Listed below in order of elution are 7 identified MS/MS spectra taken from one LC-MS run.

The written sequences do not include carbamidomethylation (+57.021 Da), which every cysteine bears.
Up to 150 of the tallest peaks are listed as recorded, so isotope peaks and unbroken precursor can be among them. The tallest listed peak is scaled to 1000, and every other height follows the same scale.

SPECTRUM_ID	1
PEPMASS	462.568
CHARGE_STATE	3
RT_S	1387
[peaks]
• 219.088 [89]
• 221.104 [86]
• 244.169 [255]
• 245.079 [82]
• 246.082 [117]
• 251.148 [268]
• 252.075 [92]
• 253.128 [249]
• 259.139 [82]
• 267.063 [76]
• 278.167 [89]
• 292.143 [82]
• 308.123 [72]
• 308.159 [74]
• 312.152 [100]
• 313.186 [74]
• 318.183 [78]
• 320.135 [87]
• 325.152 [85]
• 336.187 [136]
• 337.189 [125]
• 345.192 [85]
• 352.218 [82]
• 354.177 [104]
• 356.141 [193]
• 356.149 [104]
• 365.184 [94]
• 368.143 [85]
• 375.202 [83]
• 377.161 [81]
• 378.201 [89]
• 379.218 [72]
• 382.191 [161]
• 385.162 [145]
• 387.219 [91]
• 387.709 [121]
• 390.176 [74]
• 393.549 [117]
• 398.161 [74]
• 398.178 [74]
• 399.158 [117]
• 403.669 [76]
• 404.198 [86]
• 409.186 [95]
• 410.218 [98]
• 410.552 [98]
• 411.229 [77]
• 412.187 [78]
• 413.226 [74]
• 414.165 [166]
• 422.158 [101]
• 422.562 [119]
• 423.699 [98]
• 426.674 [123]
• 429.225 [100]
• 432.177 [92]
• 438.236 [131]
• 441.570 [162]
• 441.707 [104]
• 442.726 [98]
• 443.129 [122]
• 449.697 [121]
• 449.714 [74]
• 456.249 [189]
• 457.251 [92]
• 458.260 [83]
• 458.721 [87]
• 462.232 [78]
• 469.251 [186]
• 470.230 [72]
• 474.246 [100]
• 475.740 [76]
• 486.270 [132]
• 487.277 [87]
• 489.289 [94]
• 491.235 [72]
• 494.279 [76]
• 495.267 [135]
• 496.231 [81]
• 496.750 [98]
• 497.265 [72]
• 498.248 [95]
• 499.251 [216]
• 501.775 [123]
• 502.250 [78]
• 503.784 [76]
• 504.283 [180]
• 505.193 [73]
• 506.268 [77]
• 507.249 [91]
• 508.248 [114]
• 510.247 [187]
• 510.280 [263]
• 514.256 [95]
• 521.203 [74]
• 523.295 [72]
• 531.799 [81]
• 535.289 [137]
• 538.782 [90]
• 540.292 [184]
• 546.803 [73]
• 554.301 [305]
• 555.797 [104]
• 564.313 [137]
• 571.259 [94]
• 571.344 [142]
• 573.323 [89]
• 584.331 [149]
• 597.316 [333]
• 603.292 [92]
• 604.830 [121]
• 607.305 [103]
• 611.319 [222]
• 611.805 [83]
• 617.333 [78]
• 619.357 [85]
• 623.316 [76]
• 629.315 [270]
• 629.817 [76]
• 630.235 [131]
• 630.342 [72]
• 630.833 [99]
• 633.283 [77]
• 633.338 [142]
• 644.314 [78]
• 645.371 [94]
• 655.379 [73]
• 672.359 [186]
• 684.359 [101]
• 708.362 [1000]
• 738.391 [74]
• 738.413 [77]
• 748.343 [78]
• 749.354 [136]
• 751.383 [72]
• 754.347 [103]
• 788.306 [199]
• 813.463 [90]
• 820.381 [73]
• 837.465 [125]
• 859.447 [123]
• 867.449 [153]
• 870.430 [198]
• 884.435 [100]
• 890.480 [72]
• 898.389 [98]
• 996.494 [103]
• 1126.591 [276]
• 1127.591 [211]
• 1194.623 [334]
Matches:
1. GAMHLKDELM[Oxidation]PK 0.90
Assignments:
m/z 597.316: y10-CH4SO++
m/z 1126.591: y9
m/z 629.315: y10++
m/z 244.169: y2
m/z 1127.591: y9 isotope
m/z 510.247: b5
m/z 504.283: y4
m/z 633.338: y5
m/z 495.267: y8++
m/z 486.270: y8-H2O++
m/z 441.707: b8++
m/z 498.248: b9++
m/z 748.343: y6
m/z 629.817: y10++ isotope
m/z 308.159: y5-H2O++

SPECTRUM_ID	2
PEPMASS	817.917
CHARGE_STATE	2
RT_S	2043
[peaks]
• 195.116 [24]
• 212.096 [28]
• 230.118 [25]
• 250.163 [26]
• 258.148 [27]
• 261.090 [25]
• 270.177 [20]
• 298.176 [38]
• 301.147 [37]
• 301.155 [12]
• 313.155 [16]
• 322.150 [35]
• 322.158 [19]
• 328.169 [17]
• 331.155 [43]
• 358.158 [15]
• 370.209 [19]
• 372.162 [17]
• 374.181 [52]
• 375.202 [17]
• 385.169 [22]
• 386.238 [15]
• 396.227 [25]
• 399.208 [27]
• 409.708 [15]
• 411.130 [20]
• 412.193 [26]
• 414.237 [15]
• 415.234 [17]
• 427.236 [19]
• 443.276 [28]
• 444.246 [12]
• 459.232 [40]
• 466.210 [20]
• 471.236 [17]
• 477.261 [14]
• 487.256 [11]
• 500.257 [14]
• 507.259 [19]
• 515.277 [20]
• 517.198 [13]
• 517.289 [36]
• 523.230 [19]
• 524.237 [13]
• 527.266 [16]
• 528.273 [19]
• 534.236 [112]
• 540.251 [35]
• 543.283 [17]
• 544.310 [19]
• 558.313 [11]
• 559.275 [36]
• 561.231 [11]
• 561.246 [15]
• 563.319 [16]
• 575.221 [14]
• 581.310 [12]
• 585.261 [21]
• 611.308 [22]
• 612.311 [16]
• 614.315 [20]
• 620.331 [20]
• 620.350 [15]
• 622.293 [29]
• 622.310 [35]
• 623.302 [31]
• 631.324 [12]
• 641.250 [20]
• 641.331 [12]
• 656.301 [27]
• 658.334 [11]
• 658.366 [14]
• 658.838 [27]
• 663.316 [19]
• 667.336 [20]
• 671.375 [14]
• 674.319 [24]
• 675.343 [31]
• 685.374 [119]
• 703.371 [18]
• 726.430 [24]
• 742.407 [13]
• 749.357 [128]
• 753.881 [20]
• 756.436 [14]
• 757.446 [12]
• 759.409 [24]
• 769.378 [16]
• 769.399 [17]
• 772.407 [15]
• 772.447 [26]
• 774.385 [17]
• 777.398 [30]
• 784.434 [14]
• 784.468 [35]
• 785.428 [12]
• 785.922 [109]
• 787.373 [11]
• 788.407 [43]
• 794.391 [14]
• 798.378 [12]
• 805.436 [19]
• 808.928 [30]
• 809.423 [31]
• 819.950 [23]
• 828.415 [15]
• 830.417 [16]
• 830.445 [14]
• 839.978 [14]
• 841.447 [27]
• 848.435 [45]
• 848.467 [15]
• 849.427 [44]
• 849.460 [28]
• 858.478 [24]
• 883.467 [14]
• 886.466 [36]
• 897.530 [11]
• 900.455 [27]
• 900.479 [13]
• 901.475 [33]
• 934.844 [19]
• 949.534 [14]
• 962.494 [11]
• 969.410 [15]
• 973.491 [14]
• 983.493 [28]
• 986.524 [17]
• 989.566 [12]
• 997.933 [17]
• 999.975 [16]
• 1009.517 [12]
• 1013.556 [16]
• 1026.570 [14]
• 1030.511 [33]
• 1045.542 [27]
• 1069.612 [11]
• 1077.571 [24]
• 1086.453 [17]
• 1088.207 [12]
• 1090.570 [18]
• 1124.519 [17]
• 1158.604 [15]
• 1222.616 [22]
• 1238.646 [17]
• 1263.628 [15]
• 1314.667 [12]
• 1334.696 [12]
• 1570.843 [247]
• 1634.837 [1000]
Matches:
1. AGTALMEIVSKPDM[Oxidation]R 0.99
Assignments:
m/z 1634.837: p
m/z 749.357: y6
m/z 534.236: y4
m/z 785.922: p-CH4SO++
m/z 848.435: y7
m/z 301.147: b4
m/z 886.466: b9
m/z 809.423: p-H2O++ isotope
m/z 808.928: p-H2O++
m/z 656.301: b7-H2O
m/z 658.838: y11-H2O++
m/z 230.118: b3
m/z 396.227: b5-H2O
m/z 674.319: b7
m/z 858.478: a9
m/z 611.308: y10++
m/z 753.881: y13++
m/z 322.158: y2
m/z 703.371: y12++
m/z 1090.570: y9
m/z 769.399: b8-H2O
m/z 527.266: b6-H2O
m/z 830.417: y7-H2O
m/z 414.237: b5
m/z 973.491: b10
m/z 1026.570: y9-CH4SO
m/z 784.434: y7-CH4SO
m/z 1334.696: y11
Another precursor seems to contribute: KSDIDEVILVGGM[Oxidation]SR, charge 2, m/z 817.92; its peaks: b4 444.246, y4 466.210, y5 523.230, b5 559.275, y8 848.467, b8 900.479, b9 1013.556

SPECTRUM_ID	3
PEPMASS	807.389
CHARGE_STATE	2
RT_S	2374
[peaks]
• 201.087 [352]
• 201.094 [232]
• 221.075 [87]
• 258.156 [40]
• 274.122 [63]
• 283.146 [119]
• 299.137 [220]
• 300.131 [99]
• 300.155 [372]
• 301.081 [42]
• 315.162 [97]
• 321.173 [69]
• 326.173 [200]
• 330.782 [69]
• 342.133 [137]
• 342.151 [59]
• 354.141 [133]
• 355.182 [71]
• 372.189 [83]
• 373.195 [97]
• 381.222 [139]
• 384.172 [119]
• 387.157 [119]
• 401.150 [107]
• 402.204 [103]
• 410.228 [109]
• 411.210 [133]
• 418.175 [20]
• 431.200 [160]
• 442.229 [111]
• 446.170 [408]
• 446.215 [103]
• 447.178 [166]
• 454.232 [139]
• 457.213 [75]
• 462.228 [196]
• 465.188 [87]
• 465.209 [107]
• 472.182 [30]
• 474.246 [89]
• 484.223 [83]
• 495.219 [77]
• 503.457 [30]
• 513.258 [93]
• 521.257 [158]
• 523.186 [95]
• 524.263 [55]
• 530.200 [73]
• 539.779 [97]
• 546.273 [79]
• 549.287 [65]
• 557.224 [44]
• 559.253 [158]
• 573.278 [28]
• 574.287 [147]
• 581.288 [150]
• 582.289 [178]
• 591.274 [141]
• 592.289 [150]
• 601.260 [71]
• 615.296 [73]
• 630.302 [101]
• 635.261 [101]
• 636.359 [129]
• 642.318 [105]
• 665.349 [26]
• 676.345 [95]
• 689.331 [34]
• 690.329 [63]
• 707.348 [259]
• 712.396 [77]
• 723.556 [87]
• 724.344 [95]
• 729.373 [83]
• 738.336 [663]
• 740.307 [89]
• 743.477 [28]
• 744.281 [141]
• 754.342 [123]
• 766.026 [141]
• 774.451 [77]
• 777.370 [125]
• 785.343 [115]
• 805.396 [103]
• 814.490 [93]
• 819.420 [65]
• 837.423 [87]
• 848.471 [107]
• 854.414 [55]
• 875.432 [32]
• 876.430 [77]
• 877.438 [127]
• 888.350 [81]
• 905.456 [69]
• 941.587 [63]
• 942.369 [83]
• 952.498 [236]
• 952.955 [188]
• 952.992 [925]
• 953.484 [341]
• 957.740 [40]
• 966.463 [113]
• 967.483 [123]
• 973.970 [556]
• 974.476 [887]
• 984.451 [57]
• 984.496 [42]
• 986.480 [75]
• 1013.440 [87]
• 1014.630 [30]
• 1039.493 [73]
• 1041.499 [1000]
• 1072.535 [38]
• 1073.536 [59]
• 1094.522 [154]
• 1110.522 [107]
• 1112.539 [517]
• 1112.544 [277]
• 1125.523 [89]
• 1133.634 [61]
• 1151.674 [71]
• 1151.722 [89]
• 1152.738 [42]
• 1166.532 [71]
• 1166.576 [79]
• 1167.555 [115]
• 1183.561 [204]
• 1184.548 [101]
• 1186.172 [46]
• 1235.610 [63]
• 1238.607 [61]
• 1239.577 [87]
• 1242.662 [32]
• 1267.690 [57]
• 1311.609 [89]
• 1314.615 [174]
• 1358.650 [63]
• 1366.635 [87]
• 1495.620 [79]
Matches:
1. AEVMAAGFVFEGETR 0.99
Assignments:
m/z 1041.499: y9
m/z 738.336: y6
m/z 1112.539: y10
m/z 300.155: b3
m/z 201.087: b2
m/z 707.348: y13++
m/z 1183.561: y11
m/z 462.228: y4
m/z 1314.615: y12
m/z 431.200: b4
m/z 521.257: y9++
m/z 1094.522: y10-H2O
m/z 592.289: y11++
m/z 591.274: y5
m/z 777.370: b8
m/z 966.463: y8-H2O
m/z 630.302: b7
m/z 837.423: y7
m/z 484.223: b5-H2O
m/z 876.430: b9
m/z 1166.532: y11-NH3
m/z 274.122: int MAA
m/z 984.496: y8
m/z 258.156: y2-H2O
m/z 573.278: b6

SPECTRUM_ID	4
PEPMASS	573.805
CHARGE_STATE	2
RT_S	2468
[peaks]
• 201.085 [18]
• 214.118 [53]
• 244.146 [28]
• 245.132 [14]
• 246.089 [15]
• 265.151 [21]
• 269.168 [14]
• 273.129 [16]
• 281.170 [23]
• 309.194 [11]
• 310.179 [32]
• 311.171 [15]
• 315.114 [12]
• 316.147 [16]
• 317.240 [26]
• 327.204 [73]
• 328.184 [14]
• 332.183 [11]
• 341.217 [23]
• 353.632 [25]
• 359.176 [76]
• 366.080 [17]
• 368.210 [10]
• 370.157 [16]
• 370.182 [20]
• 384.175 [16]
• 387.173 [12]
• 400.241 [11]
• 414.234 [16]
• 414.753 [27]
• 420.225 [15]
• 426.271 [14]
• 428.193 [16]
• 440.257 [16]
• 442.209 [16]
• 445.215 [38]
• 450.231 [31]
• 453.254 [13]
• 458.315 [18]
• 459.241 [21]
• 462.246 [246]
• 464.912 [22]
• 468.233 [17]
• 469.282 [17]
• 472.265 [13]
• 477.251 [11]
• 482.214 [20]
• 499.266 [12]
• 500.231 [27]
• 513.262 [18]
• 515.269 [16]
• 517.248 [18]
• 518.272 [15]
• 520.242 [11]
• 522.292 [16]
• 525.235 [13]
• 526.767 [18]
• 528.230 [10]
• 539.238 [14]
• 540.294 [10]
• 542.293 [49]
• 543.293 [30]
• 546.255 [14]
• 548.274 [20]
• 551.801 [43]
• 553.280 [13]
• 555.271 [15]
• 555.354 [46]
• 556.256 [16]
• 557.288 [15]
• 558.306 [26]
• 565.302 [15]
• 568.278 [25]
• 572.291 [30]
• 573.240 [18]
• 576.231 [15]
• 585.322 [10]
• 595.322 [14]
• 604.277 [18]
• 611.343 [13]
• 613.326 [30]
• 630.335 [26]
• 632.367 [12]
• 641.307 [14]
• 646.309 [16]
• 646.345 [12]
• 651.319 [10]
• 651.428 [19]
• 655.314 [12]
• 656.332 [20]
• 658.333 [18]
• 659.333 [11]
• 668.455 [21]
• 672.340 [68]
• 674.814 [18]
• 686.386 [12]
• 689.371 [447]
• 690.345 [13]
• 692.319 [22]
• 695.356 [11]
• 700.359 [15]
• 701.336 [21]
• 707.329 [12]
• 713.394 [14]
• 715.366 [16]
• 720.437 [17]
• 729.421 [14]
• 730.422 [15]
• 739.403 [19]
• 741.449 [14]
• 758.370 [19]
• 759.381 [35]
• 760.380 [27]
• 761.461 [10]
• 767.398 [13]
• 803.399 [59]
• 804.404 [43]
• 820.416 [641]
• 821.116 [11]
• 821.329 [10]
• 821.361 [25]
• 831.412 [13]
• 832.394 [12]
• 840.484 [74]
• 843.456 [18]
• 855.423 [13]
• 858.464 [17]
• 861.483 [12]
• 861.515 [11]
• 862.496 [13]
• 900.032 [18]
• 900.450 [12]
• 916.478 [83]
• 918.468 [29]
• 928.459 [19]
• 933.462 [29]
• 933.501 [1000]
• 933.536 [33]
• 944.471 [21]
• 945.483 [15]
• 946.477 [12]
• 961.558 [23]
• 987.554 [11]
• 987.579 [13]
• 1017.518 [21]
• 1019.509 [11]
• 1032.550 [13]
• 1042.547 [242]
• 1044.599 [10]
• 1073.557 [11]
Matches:
1. NVLMNLWTR 0.98
Assignments:
m/z 933.501: y7
m/z 820.416: y6
m/z 689.371: y5
m/z 462.246: y3
m/z 916.478: y7-NH3
m/z 359.176: int LMN
m/z 327.204: b3
m/z 672.340: y5-NH3
m/z 803.399: y6-NH3
m/z 214.118: b2
m/z 804.404: y6-NH3 isotope
m/z 445.215: y3-NH3
m/z 310.179: b3-NH3
m/z 558.306: y4-NH3
m/z 565.302: p-NH3++
m/z 246.089: int MN
m/z 245.132: int LM
m/z 1032.550: y8
m/z 309.194: b3-H2O

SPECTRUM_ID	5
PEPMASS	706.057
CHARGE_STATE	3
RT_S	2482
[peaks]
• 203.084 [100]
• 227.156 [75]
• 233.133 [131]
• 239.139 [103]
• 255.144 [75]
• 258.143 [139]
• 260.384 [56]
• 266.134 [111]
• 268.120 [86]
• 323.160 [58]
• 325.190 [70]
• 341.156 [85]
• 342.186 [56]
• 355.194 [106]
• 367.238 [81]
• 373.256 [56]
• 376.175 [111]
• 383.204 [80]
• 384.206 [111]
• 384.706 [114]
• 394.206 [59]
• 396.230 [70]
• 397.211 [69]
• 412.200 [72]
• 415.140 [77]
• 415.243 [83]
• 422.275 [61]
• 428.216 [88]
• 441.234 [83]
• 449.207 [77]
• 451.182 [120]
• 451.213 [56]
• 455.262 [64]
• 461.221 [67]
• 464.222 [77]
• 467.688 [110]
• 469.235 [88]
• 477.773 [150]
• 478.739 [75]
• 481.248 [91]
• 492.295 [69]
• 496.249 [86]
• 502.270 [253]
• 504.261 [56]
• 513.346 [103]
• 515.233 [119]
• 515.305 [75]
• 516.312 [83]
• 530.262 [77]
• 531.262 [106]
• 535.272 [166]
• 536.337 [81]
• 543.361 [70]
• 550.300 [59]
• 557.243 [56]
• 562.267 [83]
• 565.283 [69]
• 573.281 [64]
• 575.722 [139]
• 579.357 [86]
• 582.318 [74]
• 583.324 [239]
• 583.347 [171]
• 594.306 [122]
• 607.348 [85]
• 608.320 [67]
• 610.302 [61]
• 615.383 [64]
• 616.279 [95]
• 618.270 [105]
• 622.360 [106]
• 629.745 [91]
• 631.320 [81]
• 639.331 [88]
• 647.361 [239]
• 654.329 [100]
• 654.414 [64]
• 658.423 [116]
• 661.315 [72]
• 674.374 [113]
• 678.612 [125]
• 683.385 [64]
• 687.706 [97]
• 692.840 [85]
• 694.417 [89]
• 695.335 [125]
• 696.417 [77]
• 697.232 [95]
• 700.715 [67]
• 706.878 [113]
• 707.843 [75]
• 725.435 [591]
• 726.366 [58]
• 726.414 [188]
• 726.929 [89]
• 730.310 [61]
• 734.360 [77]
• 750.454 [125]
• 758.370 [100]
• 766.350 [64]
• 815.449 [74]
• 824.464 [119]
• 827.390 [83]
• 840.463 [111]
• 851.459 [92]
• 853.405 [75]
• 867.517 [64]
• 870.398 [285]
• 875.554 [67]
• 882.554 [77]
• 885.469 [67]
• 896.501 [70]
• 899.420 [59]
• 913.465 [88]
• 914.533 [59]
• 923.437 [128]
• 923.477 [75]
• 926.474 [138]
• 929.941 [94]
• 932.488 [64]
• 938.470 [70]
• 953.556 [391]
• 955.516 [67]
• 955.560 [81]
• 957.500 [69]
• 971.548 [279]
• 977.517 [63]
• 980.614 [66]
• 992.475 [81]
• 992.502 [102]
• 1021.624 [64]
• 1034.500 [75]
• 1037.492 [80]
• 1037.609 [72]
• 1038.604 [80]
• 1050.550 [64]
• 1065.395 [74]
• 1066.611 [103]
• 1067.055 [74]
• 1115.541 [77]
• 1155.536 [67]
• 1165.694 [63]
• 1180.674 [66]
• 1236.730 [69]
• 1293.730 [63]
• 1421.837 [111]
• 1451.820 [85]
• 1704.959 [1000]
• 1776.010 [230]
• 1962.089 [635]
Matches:
1. GPWAGPVSAGAVILDPDRIPK 0.99
Assignments:
m/z 1704.959: y17
m/z 1962.089: y19
m/z 725.435: y6
m/z 953.556: y8
m/z 1776.010: y18
m/z 726.414: y14++
m/z 583.347: y10++
m/z 258.143: int VSA
m/z 824.464: y16++
m/z 674.374: y13-NH3++
m/z 384.206: a4
m/z 840.463: y7
m/z 513.346: y4
m/z 1066.611: y9
m/z 341.156: b3
m/z 1451.820: y14
m/z 734.360: b8-H2O
m/z 412.200: b4
m/z 325.190: int AGPV
m/z 1236.730: y11
m/z 608.320: int PWAGPV
m/z 1050.550: b12
m/z 1165.694: y10
m/z 1293.730: y12
m/z 451.213: b5-H2O

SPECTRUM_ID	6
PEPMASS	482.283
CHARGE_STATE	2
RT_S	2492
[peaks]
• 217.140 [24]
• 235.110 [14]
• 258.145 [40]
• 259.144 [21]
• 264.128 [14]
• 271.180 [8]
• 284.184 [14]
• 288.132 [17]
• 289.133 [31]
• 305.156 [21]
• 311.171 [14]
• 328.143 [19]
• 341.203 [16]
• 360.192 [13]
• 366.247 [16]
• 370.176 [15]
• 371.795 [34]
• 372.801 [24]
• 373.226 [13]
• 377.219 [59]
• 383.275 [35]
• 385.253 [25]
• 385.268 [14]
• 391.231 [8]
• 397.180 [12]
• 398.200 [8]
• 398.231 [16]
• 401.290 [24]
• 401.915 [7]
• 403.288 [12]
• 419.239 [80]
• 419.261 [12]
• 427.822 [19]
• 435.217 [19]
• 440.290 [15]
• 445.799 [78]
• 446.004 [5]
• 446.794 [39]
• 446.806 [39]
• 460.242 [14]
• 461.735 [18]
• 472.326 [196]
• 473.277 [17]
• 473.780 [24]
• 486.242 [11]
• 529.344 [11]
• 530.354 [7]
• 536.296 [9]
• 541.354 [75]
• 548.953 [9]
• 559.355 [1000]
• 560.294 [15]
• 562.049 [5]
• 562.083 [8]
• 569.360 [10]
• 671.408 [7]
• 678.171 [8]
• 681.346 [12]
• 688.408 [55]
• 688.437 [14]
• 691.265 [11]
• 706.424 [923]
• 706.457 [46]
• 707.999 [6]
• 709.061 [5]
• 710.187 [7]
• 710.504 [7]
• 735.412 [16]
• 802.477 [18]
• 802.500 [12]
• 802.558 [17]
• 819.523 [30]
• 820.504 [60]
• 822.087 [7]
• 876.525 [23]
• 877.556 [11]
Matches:
1. SGLFSALIR 0.99
Assignments:
m/z 559.355: y5
m/z 706.424: y6
m/z 472.326: y4
m/z 541.354: y5-H2O
m/z 688.408: y6-H2O
m/z 258.145: b3
m/z 383.275: y3-H2O
m/z 819.523: y7
m/z 473.780: p-NH3++
m/z 401.290: y3
m/z 876.525: y8
m/z 802.477: y7-NH3
m/z 473.277: p-H2O++
m/z 271.180: y2-NH3

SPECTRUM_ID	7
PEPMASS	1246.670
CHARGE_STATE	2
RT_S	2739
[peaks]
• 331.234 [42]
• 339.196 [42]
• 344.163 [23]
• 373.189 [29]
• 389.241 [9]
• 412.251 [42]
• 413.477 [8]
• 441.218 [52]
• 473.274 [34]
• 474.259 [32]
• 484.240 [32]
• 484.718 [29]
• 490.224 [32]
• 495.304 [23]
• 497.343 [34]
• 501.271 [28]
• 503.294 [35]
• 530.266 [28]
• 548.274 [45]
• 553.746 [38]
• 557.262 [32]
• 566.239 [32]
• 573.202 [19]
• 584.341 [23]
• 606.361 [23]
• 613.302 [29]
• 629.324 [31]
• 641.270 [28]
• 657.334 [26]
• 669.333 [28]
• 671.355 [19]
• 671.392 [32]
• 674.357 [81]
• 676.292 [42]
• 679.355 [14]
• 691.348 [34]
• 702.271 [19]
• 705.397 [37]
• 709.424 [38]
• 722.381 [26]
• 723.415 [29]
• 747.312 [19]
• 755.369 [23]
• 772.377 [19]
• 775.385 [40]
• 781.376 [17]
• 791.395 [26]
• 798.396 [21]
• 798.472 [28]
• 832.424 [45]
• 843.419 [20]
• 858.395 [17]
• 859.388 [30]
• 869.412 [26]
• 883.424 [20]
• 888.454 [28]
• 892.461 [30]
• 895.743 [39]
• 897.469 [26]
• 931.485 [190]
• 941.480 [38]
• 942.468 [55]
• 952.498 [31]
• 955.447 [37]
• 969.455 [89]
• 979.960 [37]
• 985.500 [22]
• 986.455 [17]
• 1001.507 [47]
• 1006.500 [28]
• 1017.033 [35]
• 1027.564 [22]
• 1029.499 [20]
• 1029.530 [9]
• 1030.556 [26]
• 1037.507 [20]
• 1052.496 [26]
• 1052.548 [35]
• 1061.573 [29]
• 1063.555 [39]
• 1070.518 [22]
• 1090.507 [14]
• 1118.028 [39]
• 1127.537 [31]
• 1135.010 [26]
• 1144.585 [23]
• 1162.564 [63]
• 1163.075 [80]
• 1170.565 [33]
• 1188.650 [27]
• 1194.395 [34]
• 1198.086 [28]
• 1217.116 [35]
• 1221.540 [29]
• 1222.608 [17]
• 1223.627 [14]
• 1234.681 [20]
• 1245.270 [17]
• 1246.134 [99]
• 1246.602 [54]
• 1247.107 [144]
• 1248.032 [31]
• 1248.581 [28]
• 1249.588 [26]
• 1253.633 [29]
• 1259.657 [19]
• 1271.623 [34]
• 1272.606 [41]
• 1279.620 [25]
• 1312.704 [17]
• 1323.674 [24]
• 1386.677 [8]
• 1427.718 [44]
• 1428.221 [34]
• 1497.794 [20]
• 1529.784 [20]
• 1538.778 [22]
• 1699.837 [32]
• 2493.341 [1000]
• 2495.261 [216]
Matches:
1. AGLEFGVTGVPETYLVGSDGVIIAK 0.90
Assignments:
m/z 931.485: b10
m/z 674.357: b7
m/z 832.424: b9
m/z 331.234: y3
m/z 775.385: b8
m/z 1052.548: y21-H2O++
m/z 557.262: b6-H2O
m/z 1061.573: y21++
m/z 1234.681: y12

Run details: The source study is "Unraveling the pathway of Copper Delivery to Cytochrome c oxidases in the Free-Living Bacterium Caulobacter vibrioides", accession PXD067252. The sample under study is from Caulobacter vibrioides NA1000. The sample: strain: NA1000; material: whole cells. The digestion used trypsin. Measurements were performed with timsTOF Pro as the instrument.